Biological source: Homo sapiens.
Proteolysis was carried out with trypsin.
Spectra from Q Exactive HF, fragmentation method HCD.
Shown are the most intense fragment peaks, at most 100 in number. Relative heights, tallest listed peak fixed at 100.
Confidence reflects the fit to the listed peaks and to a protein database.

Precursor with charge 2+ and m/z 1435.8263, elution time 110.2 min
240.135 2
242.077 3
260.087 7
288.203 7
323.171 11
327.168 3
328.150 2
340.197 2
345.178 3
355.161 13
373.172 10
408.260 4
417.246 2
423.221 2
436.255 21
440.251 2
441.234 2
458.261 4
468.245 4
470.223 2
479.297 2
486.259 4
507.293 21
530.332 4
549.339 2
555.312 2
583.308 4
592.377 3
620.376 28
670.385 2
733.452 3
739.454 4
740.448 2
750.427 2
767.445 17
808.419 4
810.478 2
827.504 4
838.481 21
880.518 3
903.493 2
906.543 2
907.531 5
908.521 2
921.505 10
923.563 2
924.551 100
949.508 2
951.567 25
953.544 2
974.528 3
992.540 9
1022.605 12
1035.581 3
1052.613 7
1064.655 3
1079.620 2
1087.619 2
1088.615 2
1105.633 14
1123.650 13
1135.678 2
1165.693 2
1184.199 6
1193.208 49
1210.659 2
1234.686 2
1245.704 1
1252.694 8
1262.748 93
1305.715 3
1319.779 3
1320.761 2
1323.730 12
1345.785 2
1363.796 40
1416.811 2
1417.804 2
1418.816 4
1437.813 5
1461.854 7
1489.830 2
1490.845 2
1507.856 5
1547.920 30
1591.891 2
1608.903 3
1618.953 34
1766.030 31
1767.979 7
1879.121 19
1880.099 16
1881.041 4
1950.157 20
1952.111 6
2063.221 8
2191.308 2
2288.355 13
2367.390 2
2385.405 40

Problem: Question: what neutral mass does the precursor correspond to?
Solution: First m/z − 1.00728, then × 2: 2869.638 Da.

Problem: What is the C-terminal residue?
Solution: It is arginine (R).

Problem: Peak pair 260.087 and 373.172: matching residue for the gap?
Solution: Gap 113.085: leucine or isoleucine (L/I), residue mass 113.084.

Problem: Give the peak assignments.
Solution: y2 at 288.203; y3 at 417.246; y4 at 530.332; y7 at 827.504; y8 at 924.551; y9 at 1052.613; y10 at 1165.693; y11 at 1262.748; y12 at 1363.796; y14 at 1547.920; y15 at 1618.953; y16 at 1766.030; y17 at 1879.121; y18 at 1950.157; y19 at 2063.221; y20 at 2191.308; y21 at 2288.355; y22 at 2385.405; y22++ at 1193.208; b3 at 260.087; b4 at 373.172; b5 at 486.259; b6 at 583.308; b8 at 808.419; b9 at 921.505; b10 at 992.540; b11 at 1105.633; b12 at 1252.694; b13 at 1323.730; b15 at 1507.856; b16 at 1608.903; y7-NH3 at 810.478; y8-H2O at 906.543; y8-NH3 at 907.531; y9-NH3 at 1035.581; y11-NH3 at 1245.704; y12-H2O at 1345.785; y13-H2O at 1416.811; y13-NH3 at 1417.804; y21-H2O++ at 1135.678; y22-H2O at 2367.390; y22-H2O++ at 1184.199; b3-H2O at 242.077; b4-H2O at 355.161; b5-H2O at 468.245; b9-H2O at 903.493; b10-H2O at 974.528; b11-H2O at 1087.619; b11-NH3 at 1088.615; b12-H2O at 1234.686; b13-H2O at 1305.715; b14-H2O at 1418.816; b15-H2O at 1489.830; b15-NH3 at 1490.845; b16-NH3 at 1591.891; a4 at 345.178; a5 at 458.261; a6 at 555.312; int PPQ at 323.171; int LPPQ at 436.255; int TPLQ at 440.251; int PPQLA at 507.293; int PPQLAL at 620.376

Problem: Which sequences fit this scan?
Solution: DGSILPPQLALFAIATPLQPPSILEIR
Reliability: 0.99

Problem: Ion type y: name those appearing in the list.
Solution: y2, y3, y4, y7, y8, y9, y10, y11, y12, y14, y15, y16, y17, y18, y19, y20, y21 and y22.

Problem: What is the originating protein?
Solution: Aryl hydrocarbon receptor (AHR, P35869), residues 255 to 281.

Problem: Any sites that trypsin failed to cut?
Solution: No, none.

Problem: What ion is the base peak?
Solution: The identity of the m/z 924.551 peak is y8: the last 8 residues (PPSILEIR), charge 1+.